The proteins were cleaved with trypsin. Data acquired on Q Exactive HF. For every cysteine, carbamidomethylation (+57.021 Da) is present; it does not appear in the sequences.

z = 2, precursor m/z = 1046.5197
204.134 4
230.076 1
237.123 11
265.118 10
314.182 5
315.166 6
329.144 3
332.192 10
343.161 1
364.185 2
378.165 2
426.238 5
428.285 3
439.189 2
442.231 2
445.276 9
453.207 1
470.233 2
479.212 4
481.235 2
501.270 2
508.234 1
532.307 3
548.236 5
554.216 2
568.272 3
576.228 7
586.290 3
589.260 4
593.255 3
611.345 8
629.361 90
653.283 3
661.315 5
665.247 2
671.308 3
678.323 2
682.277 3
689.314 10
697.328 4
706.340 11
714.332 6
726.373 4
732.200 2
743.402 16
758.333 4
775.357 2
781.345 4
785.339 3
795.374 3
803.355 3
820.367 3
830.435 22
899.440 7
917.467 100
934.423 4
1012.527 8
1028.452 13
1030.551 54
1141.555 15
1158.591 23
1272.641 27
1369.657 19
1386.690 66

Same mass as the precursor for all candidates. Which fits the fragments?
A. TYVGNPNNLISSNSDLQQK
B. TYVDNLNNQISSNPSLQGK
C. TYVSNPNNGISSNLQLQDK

Answer: B, TYVDNLNNQISSNPSLQGK. Matched b and y ions per candidate: 2 for A, 17 for B and 2 for C.

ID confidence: confident
Peaks accounted for: [(204.134, "y2"), (230.076, "int DN"), (237.123, "a2"), (265.118, "b2"), (314.182, "y3-H2O"), (315.166, "y3-NH3"), (329.144, "int VDN"), (332.192, "y3"), (343.161, "int DNL"), (364.185, "b3"), (378.165, "int YVD"), (442.231, "int VDNL"), (445.276, "y4"), (470.233, "int LNNQ"), (479.212, "b4"), (532.307, "y5"), (576.228, "b5-NH3"), (593.255, "b5"), (611.345, "y6-H2O"), (629.361, "y6"), (689.314, "b6-NH3"), (706.340, "b6"), (726.373, "y7-NH3"), (743.402, "y7"), (803.355, "b7-NH3"), (830.435, "y8"), (917.467, "y9"), (934.423, "b8"), (1030.551, "y10"), (1272.641, "y12"), (1369.657, "y13-NH3"), (1386.690, "y13")]